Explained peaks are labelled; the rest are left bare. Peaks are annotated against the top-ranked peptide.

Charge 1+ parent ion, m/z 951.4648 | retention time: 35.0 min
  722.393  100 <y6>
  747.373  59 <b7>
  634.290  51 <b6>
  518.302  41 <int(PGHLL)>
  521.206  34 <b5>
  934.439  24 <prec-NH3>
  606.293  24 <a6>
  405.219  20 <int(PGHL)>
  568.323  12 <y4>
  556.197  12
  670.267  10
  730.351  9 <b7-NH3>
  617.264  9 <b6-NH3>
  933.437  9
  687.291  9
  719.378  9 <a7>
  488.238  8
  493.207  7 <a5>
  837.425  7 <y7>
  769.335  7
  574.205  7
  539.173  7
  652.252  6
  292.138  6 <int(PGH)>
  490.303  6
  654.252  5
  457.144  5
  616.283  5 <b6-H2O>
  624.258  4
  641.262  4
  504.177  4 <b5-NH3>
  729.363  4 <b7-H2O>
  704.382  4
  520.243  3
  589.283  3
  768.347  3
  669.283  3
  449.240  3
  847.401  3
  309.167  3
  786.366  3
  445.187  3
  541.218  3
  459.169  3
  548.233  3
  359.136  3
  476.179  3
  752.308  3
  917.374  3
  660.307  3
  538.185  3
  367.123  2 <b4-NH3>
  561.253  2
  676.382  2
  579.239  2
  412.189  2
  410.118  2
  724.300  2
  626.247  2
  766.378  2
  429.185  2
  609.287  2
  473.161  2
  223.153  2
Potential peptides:
- NDPGHLLW - almost certain
Calculated monoisotopic mass: 950.4610 Da | Explained intensity: 70% | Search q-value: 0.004 | Source protein: Ribonuclease P protein subunit p21 (RPP21, Q9H633) | Species: Homo sapiens | Observed mass: 950.458 Da

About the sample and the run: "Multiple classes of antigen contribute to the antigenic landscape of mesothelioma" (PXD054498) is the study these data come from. The sample derives from Homo sapiens. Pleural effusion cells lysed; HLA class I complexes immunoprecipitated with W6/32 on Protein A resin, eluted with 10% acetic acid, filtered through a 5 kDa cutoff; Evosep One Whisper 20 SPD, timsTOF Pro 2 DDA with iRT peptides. The sample: material: pleural effusion cells; clinical group: epithelioid malignant pleural mesothelioma; extract: HLA class I peptides (W6/32 immunoprecipitation). No protease was added before measurement. Source instrument: Bruker Daltonics timsTOF series.